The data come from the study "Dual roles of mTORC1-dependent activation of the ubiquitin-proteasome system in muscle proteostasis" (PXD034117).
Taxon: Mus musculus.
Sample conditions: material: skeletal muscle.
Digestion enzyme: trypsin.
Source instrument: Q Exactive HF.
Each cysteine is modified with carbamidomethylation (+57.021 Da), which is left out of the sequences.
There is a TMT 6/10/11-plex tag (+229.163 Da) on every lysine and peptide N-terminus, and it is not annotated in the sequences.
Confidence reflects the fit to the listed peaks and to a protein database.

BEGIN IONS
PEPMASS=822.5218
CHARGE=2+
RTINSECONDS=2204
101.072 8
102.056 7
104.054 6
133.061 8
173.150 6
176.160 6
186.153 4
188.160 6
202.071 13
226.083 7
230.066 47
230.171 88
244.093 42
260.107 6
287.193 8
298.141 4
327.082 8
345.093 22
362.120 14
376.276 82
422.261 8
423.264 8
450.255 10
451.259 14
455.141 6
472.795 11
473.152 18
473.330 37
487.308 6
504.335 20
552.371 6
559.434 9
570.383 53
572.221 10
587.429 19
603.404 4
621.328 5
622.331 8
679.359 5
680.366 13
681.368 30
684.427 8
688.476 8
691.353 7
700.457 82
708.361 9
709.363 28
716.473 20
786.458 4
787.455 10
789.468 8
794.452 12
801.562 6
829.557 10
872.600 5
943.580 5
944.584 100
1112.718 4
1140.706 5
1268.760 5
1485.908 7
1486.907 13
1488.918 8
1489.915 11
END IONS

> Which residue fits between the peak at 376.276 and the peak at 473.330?
Observed 97.054, residue mass 97.053, matched to proline (P).

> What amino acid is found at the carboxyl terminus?
K = lysine.

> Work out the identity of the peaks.
376.276 -> y1 | 473.330 -> y2 | 700.457 -> y4 | 716.473 -> b2 | 829.557 -> b3 | 944.584 -> b4 | 472.795 -> b4²⁺ | 1268.760 -> b7 | 688.476 -> a2 | 801.562 -> a3 | 102.056 -> immonium E | 230.171 -> whole tag

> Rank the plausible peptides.
* EKLDNLPK: 0.90

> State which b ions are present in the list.
b2, b3, b4 and b7.

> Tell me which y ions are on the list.
y1, y2 and y4.